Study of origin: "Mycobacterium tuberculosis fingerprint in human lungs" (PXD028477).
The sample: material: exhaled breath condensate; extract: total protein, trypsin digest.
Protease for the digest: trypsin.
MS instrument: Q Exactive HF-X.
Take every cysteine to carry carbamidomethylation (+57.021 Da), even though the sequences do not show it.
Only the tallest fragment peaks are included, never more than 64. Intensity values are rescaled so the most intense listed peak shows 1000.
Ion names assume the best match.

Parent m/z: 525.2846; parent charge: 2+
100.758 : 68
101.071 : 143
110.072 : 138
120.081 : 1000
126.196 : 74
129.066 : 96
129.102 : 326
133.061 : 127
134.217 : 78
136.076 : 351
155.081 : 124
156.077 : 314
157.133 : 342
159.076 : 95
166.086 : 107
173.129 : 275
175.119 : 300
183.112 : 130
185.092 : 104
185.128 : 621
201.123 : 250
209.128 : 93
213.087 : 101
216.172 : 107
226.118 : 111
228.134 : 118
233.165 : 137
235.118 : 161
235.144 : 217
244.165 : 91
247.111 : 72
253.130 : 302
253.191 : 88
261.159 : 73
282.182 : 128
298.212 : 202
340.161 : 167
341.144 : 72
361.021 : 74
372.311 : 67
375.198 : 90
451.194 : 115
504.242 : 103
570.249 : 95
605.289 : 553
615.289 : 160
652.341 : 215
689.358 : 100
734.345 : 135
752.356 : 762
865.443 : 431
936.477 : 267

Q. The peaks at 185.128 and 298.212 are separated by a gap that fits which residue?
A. The gap equals 113.084 and corresponds to leucine or isoleucine (L/I), which has a residue mass of 113.084.

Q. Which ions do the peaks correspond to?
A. [(175.119, "y1+"), (375.198, "y3+"), (504.242, "y4+"), (605.289, "y5+"), (752.356, "y6+"), (865.443, "y7+"), (936.477, "y8+"), (185.128, "b2+"), (298.212, "b3+"), (734.345, "y6-H2O+"), (157.133, "a2+"), (233.165, "LF-CO internal"), (261.159, "LF internal"), (120.081, "immonium F")]

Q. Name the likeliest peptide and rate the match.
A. LALFTEAER (0.99)

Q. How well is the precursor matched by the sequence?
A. -0.6 ppm, based on a calculated m/z of 525.2849.

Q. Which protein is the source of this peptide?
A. ESX-1 secretion system protein EccA1 (eccA1, P9WPH9, Mycobacterium tuberculosis), residues 182 to 190.

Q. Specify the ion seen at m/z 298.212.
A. Ion b3+ is the peak at m/z 298.212: the first 3 residues (LAL), charge 1+.

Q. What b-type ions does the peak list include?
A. b2 and b3.